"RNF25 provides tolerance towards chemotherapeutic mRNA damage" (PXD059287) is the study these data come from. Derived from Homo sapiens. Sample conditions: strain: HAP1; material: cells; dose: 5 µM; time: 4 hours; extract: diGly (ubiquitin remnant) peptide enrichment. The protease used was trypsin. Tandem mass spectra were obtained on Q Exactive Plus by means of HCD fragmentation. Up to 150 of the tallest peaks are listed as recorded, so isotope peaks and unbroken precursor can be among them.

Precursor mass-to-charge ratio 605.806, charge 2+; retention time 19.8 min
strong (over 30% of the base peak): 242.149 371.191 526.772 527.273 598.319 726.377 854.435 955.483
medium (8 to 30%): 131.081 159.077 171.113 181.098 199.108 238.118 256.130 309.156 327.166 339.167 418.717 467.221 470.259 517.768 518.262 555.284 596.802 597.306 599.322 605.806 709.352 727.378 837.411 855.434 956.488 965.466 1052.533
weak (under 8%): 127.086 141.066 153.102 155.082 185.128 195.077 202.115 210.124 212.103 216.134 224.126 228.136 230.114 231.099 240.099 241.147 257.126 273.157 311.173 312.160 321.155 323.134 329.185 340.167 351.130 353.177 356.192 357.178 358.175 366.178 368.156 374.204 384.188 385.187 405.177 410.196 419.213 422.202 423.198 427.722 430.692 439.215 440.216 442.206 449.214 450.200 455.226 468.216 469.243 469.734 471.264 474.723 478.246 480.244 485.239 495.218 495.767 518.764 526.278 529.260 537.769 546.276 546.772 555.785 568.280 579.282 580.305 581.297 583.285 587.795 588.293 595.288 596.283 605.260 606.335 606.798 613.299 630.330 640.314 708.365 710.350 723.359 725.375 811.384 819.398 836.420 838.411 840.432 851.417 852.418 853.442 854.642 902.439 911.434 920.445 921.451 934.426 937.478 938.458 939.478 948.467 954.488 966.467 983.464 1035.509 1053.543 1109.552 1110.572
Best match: TGPTQQQVEGR(+10)
Probability correct: 0.99
PTMs: a heavy SILAC label on R11
Elemental formula: C42[13C]6H81N13[15N]4O19
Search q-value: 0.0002
Organism: Homo sapiens
Neutral mass: 1209.597 Da
Residues whose order the peaks leave open: none
Explained peaks: 127.086 (int(GP-CO)); 131.081 (a2); 141.066 (b2-H2O); 155.082 (int(GP)); 159.077 (b2); 171.113 (int(PT-CO)); 181.098 (int(PT-H2O)); 185.128 (y1); 199.108 (int(PT)); 212.103 (int(TQ-H2O)); 228.136 (a3); 230.114 (int(TQ)); 238.118 (b3-H2O); 242.149 (y2); 256.130 (b3); 257.126 (int(QQ)); 309.156 (int(PTQ-H2O)); 327.166 (int(PTQ)); 329.185 (a4); 339.167 (b4-H2O); 340.167 (b4-H2O isotope); 353.177 (y3-H2O); 356.192 (int(QQV)); 357.178 (b4); 358.175 (int(TQQ)); 371.191 (y3); 384.188 (int(GPTQ)); 418.717 (y7-H2O²⁺); 427.722 (y7²⁺); 455.226 (int(PTQQ)); 467.221 (b5-H2O); 469.243 (y8-H2O²⁺); 469.734 (y8-NH3²⁺); 470.259 (y4); 471.264 (y4 isotope); 478.246 (y8²⁺); 485.239 (b5); 517.768 (y9-H2O²⁺); 518.262 (y9-NH3²⁺); 518.764 (y9-NH3²⁺ isotope); 526.772 (y9²⁺); 527.273 (y9²⁺ isotope); 546.276 (y10-H2O²⁺); 546.772 (y10-NH3²⁺); 555.284 (y10²⁺); 555.785 (y10²⁺ isotope); 580.305 (y5-H2O); 581.297 (y5-NH3); 583.285 (int(PTQQQ)); 595.288 (b6-H2O); 596.802 (p-H2O²⁺); 597.306 (p-H2O²⁺ isotope); 598.319 (y5); 599.322 (y5 isotope); 605.806 (p²⁺); 613.299 (b6); 708.365 (y6-H2O); 709.352 (y6-NH3); 710.350 (y6-NH3 isotope); 726.377 (y6); 727.378 (y6 isotope); 836.420 (y7-H2O); 837.411 (y7-NH3); 838.411 (y7-NH3 isotope); 854.435 (y7); 855.434 (y7 isotope); 937.478 (y8-H2O); 938.458 (y8-NH3); 955.483 (y8); 956.488 (y8 isotope); 1035.509 (y9-NH3); 1052.533 (y9); 1053.543 (y9 isotope); 1109.552 (y10)